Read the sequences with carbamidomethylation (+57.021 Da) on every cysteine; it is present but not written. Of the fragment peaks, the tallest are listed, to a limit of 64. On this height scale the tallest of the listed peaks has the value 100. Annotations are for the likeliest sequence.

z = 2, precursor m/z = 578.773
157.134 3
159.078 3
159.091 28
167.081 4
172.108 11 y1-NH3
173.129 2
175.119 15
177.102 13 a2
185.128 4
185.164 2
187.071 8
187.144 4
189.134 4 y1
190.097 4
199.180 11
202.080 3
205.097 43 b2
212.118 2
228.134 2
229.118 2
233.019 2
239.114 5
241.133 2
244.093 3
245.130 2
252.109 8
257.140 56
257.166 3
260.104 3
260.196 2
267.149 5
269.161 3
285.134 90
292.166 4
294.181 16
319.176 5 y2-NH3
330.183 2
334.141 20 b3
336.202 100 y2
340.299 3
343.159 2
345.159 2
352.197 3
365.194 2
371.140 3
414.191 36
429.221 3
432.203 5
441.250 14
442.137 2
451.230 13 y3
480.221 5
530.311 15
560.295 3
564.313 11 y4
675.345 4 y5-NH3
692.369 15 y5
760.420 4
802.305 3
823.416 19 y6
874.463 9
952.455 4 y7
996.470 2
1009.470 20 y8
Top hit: FGEMQLDFR(+14.02) 90%
Modified residues: methylation on R9
Molecular formula: C52H77N13O15S
Matched intensity: 40%
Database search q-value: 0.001
Neutral mass: 1155.531 Da
Order not fixed by the main ion series: none

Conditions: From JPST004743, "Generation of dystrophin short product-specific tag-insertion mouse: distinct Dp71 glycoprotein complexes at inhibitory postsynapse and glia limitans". Sample origin: Mus musculus. Proteolysis: trypsin. Instrument: Q Exactive (fragmentation by HCD).